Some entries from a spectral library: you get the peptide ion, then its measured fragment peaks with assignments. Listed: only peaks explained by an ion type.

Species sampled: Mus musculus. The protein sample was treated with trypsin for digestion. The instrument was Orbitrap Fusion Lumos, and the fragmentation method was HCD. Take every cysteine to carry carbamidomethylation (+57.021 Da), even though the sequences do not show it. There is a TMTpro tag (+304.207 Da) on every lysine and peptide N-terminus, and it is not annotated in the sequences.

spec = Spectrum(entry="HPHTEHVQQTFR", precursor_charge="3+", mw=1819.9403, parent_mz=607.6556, mzs=[110.071, 175.119, 207.124, 235.119, 305.215, 338.696, 368.157, 380.215, 414.279, 442.274, 444.736, 453.742, 458.244, 522.271, 551.295, 571.805, 573.291, 601.651, 632.813, 635.835, 641.818, 676.385, 679.353, 681.340, 690.345, 778.422, 906.478, 915.481, 1044.524, 1127.560, 1145.570, 1282.633, 1379.683], intensities=[299, 146, 200, 371, 67, 145, 59, 140, 329, 1000, 87, 140, 136, 174, 90, 69, 67, 152, 84, 69, 143, 75, 409, 131, 313, 432, 65, 397, 305, 84, 429, 83, 254], annotation=["Imm-H", "y1", "internal PH-CO", "internal PH", "whole tag", "b3^2", "internal HTE", "b4-H2O^2", "a1", "b1", "b5-H2O^2", "b5^2", "y7^2", "b6^2", "y4", "b7^2", "y9^2", "parent-H2O^3", "y10-H2O^2", "b8^2", "y10^2", "b3", "y5", "y11-H2O^2", "y11^2", "y6", "b5", "y7", "y8", "y9-H2O", "y9", "y10", "y11"])
Confidence: firm, 99%

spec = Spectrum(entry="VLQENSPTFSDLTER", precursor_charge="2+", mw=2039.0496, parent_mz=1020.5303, mzs=[175.119, 305.215, 376.288, 404.282, 517.365, 518.293, 645.429, 975.543, 1065.525, 1266.590, 1395.628, 1636.789], intensities=[589, 257, 645, 955, 204, 1000, 231, 220, 318, 390, 307, 422], annotation=["y1", "whole tag", "a1", "b1", "b2", "y4", "b3", "b6", "y9", "y11", "y12", "y14"])
Confidence: firm, 98%

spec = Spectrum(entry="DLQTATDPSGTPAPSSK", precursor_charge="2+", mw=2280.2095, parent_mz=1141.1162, mzs=[305.215, 420.240, 451.321, 533.326, 538.354, 633.392, 661.382, 722.437, 762.431, 815.463, 833.472, 890.528, 934.522, 991.568, 1031.532, 1048.596, 1049.541, 1214.680, 1232.671, 1347.690], intensities=[75, 441, 171, 172, 116, 78, 287, 1000, 187, 84, 167, 575, 102, 106, 108, 131, 569, 90, 319, 87], annotation=["whole tag", "b1", "y1", "b2", "y2", "a3", "b3", "y4", "b4", "b5-H2O", "b5", "y6", "b6", "y7", "b7-H2O", "y8", "b7", "y10-H2O", "y10", "y11"])
Confidence: firm, 99%